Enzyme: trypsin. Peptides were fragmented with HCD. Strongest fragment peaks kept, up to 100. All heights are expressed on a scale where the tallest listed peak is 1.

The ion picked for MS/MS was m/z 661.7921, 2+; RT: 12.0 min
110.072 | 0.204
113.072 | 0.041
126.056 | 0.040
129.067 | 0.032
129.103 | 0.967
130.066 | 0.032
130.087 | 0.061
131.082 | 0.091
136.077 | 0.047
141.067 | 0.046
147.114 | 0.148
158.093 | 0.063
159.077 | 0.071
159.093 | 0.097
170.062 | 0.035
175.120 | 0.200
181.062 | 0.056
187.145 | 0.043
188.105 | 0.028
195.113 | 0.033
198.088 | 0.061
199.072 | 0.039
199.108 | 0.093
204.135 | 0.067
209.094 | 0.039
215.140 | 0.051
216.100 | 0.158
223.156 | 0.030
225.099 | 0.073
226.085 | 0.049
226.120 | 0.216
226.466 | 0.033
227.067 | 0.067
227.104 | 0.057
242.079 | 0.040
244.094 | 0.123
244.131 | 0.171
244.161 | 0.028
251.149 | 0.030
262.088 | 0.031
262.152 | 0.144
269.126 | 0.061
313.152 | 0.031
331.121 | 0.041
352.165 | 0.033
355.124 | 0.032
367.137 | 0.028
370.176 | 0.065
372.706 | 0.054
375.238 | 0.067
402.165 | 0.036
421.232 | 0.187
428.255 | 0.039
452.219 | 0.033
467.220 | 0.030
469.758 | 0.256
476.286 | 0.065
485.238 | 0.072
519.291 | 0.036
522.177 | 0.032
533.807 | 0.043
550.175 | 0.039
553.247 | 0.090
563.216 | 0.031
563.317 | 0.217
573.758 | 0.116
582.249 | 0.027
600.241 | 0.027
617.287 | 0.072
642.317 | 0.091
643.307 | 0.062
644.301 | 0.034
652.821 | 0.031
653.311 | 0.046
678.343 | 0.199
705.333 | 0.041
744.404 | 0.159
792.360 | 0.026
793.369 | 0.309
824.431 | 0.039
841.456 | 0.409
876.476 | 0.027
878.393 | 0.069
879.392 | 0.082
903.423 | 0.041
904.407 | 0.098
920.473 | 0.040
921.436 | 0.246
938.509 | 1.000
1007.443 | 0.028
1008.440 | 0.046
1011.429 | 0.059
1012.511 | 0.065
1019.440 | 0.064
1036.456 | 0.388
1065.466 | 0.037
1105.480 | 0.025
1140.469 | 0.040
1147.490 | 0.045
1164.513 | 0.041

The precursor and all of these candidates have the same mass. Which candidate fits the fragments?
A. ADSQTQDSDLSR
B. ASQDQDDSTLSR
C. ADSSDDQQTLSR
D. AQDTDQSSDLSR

ASQDQDDSTLSR, labeled B. Per candidate, the matched b and y ions number 5 for A, 12 for B, 4 for C and 4 for D.

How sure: firm, 99%
Annotation:
mz,ion
1036.456,y(9)
793.369,y(7)
921.436,y(8)
563.317,y(5)
175.120,y(1)
678.343,y(6)
262.152,y(2)
573.758,y(10)-H2O(2+)
904.407,y(8)-NH3
131.082,a(2)
159.077,b(2)
375.238,y(3)
476.286,y(4)
1019.440,y(9)-NH3
158.093,y(1)-NH3
269.126,b(3)-H2O
141.067,b(2)-H2O
1147.490,y(10)-NH3
903.423,y(8)-H2O
1164.513,y(10)
402.165,b(4)
452.219,y(8)-H2O(2+)